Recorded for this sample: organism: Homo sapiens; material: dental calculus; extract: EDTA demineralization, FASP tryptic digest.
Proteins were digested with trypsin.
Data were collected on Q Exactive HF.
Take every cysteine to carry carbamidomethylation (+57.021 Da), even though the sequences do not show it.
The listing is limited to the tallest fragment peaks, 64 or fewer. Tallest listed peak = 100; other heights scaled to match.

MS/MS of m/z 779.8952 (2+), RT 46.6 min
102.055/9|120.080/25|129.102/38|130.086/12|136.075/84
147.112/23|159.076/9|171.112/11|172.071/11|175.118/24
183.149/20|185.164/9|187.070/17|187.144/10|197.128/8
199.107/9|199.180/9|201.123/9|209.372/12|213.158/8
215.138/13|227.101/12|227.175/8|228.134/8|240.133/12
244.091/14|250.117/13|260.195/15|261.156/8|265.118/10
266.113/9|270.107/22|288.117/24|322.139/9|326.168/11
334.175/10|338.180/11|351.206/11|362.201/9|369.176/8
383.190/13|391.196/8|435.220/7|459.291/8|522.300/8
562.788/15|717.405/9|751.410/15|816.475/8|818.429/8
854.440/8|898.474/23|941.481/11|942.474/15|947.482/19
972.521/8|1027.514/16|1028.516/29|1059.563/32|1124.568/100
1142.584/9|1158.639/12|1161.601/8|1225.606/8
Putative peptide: LGYTPEFTQLAYR, 0.99
Molecular formula: C73H107N17O21; Monoisotopic mass: 1557.7827 Da; Mass error: -4.4 ppm; Cleavages seen: 9 of 12; Order not fixed by the main ion series: L1-G2, T8-Q9, L10-A11
Matched peaks:
175.118: y1
338.180: y2
522.300: y4
751.410: y6
898.474: y7
1027.514: y8
1124.568: y9
562.788: y9 2+
1225.606: y10
171.112: b2
334.175: b3
435.220: b4
322.139: int. GYT
102.055: imm E
120.080: imm F
136.075: imm Y